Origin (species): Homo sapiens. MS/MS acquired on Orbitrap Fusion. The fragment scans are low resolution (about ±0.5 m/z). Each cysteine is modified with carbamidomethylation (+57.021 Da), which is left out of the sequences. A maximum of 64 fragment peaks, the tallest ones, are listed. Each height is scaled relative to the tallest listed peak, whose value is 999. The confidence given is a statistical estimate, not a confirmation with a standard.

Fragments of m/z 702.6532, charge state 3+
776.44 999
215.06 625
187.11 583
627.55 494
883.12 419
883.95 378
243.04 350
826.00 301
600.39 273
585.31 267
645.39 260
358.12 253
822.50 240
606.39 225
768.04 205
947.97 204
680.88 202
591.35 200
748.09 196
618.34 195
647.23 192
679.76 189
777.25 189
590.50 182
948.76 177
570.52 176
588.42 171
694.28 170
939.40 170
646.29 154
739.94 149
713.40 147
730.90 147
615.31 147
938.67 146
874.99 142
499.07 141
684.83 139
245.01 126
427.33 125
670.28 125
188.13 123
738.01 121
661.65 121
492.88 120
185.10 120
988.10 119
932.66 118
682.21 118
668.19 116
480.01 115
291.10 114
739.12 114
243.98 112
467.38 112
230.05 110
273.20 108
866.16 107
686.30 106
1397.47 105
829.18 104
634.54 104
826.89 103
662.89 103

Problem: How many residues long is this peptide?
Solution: The peptide is 18 residues long.

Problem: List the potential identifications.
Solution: IEDVGS(+79.97)DEEDDSGK(+8.01)DK(+8.01)K(+8.01)K(+8.01), almost certain

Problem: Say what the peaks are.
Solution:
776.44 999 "y14-H3PO4^2+"
215.06 625 "a2"
187.11 583 "unassigned"
627.55 494 "unassigned"
883.12 419 "unassigned"
883.95 378 "unassigned"
243.04 350 "b2"
826.00 301 "unassigned"
600.39 273 "unassigned"
585.31 267 "b10^2+"
645.39 260 "unassigned"
358.12 253 "b3"
822.50 240 "y7"
606.39 225 "unassigned"
768.04 205 "unassigned"
947.97 204 "y17-H3PO4^2+"
680.88 202 "unassigned"
591.35 200 "y10^2+"
748.09 196 "y13-H3PO4^2+"
618.34 195 "unassigned"
647.23 192 "unassigned"
679.76 189 "unassigned"
777.25 189 "unassigned"
590.50 182 "unassigned"
948.76 177 "unassigned"
570.52 176 "unassigned"
588.42 171 "unassigned"
694.28 170 "unassigned"
939.40 170 "unassigned"
646.29 154 "unassigned"
739.94 149 "unassigned"
713.40 147 "y12^2+"
730.90 147 "unassigned"
615.31 147 "unassigned"
938.67 146 "unassigned"
874.99 142 "y15^2+"
499.07 141 "unassigned"
684.83 139 "unassigned"
245.01 126 "unassigned"
427.33 125 "y3"
670.28 125 "p-H3PO4^3+"
188.13 123 "unassigned"
738.01 121 "unassigned"
661.65 121 "unassigned"
492.88 120 "unassigned"
185.10 120 "unassigned"
988.10 119 "unassigned"
932.66 118 "y16^2+"
682.21 118 "unassigned"
668.19 116 "unassigned"
480.01 115 "unassigned"
291.10 114 "y2"
739.12 114 "unassigned"
243.98 112 "unassigned"
467.38 112 "unassigned"
230.05 110 "unassigned"
273.20 108 "y2-H2O"
866.16 107 "unassigned"
686.30 106 "b12^2+"
1397.47 105 "unassigned"
829.18 104 "unassigned"
634.54 104 "unassigned"
826.89 103 "unassigned"
662.89 103 "unassigned"